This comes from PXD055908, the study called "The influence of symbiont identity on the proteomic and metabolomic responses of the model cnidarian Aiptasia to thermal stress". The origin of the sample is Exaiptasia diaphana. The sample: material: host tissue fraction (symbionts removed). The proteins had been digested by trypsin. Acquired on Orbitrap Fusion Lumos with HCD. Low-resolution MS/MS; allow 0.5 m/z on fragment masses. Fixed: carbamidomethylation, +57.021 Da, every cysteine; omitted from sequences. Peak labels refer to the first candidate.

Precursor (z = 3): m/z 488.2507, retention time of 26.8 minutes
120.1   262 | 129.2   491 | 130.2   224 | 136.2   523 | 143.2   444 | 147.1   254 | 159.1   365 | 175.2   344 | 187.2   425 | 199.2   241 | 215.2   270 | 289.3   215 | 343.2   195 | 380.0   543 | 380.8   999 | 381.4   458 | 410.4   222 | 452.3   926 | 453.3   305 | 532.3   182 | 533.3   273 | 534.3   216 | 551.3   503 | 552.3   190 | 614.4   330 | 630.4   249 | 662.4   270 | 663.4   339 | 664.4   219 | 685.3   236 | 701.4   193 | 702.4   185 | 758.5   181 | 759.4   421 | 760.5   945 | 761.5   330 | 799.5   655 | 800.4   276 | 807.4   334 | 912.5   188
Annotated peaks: 175.2 is y1 +R | 289.3 is y3 +GG | 452.3 is y4 +Y | 551.3 is y5 +V | 614.4 is b6 | 685.3 is b7 +A | 343.2 is b7++ | 799.5 is b8 +N | 912.5 is b9 +L | 533.3 is y5-H2O | 410.4 is b4-H2O | 129.2 is a1 | 136.2 is imm. Y | 453.3 is y4 isotope | 552.3 is y5 isotope | 800.4 is b8 isotope
Proposed sequence: RGVDEGANLVYGGR
Match probability: 0.99
Calculated monoisotopic mass: 1461.7324 Da
Matched intensity: 41%
Cleavages seen: 7 of 13
Measured neutral mass: 1461.730 Da